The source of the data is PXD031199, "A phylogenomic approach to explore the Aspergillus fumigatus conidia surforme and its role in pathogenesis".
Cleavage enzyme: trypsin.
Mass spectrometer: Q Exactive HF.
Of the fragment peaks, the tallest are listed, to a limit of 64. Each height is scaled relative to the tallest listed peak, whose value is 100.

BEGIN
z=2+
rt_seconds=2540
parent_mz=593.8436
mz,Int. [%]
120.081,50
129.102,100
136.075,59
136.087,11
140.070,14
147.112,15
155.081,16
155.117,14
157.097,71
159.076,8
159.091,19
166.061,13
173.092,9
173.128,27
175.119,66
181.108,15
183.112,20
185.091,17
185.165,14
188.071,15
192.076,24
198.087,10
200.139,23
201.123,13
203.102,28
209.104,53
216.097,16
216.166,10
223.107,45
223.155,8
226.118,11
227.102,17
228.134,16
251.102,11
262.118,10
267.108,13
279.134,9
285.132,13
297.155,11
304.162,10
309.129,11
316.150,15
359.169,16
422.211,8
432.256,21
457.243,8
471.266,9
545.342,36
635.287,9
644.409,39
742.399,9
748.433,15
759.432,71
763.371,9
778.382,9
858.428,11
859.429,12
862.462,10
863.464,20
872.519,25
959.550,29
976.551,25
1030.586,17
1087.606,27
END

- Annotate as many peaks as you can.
  175.12 (y(1)+); 304.16 (y(2)+); 432.26 (y(3)+); 545.34 (y(4)+); 644.41 (y(5)+); 759.43 (y(6)+); 872.52 (y(7)+); 959.55 (y(8)+); 1030.59 (y(9)+); 1087.61 (y(10)+); 157.10 (b(2)+); 228.13 (b(3)+); 297.16 (b(4)-H2O+); 129.10 (a(2)+); 200.14 (a(3)+); 159.08 (int AS); 173.13 (int SL-CO); 183.11 (int SL-H2O); 198.09 (int GAS-H2O); 201.12 (int SL); 216.10 (int GAS); 316.15 (int SLD)

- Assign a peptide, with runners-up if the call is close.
  VGASLDVIKER [99%]